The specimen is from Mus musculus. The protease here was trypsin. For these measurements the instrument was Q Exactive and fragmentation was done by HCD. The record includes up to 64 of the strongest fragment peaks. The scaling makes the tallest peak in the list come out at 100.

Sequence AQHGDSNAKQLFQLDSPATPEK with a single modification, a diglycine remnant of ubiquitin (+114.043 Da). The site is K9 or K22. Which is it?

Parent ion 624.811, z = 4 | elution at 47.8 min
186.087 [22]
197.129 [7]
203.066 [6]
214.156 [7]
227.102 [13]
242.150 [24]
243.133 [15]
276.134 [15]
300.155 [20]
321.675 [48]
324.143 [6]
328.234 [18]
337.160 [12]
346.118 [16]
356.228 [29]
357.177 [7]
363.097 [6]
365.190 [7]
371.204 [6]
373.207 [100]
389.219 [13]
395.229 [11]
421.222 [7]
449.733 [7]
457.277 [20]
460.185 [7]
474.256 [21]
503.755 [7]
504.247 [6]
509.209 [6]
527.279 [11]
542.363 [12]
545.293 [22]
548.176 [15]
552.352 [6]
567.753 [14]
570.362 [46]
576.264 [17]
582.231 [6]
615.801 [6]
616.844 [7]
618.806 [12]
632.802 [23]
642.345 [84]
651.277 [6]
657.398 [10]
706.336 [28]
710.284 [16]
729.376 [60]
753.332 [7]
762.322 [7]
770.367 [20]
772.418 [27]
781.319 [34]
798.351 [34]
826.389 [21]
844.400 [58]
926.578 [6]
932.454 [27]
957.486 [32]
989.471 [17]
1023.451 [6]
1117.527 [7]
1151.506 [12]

Ion evidence (y3 at 373.207, y6 at 642.345 and y7 at 729.376) fits K9, not K22. Result: site K9, AQHGDSNAK[GG]QLFQLDSPATPEK.

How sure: 99%
Identified fragments: [(186.09, "int. NA"), (203.07, "int. DS"), (214.16, "int. QL-CO"), (227.10, "int. PE"), (242.15, "int. QL"), (276.13, "int. FQ"), (321.68, "y6^2"), (337.16, "b3"), (357.18, "int. QLD"), (365.19, "y7^2"), (371.20, "int. K[GG]Q"), (373.21, "y3"), (389.22, "int. QLF"), (474.26, "y4"), (504.25, "int. FQLD"), (509.21, "b5"), (527.28, "y5-H2O"), (545.29, "y5"), (567.75, "b10-NH3^2"), (576.26, "b10^2"), (632.80, "b11^2"), (642.35, "y6"), (706.34, "b12^2"), (710.28, "b7"), (729.38, "y7"), (770.37, "b13^2"), (781.32, "b8"), (826.39, "y8-H2O"), (844.40, "y8"), (957.49, "y9"), (1023.45, "b9"), (1151.51, "b10")]